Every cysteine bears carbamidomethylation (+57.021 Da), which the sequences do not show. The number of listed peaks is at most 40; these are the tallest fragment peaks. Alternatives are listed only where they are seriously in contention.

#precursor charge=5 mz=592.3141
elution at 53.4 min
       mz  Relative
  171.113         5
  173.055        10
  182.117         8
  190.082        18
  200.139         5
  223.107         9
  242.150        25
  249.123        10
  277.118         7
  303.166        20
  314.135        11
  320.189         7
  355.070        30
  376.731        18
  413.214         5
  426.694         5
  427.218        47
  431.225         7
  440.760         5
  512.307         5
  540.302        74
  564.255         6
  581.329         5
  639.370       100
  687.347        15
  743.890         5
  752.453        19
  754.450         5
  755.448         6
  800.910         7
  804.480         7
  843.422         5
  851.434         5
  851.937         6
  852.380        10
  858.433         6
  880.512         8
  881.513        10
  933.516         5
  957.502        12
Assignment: FEALKDPGVISVTNIYNYYKKFGYK
Estimated confidence: fairly high, 90%
Elemental formula: C142H209N31O38
Calculated monoisotopic mass: 2956.5375 Da
Mass error: -1.1 ppm
Matched intensity: 14%
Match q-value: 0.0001
Residues the ladder does not order: F1-E2, A3-G8, I10-V12, Y16-Y18, Y19-K25
Interpreted peaks: y10²⁺ (687.347) | b9 (957.502) | a2 (249.123) | y12²⁺ (800.910) | b2 (277.118) | y13²⁺ 13C (851.937) | b8 (858.433) | y13²⁺ (851.434) | y7 (933.516) | y11²⁺ (743.890)

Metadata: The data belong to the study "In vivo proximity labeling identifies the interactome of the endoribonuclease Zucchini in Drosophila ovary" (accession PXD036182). The sample comes from Drosophila melanogaster. Sample conditions: material: ovary; genotype: transgenic Zucchini-TurboID; treatment: bait: Zucchini-TurboID; extract: streptavidin-enriched biotinylated peptides. The sample was digested using trypsin. Fragment spectra were generated by HCD and measured on Orbitrap Eclipse.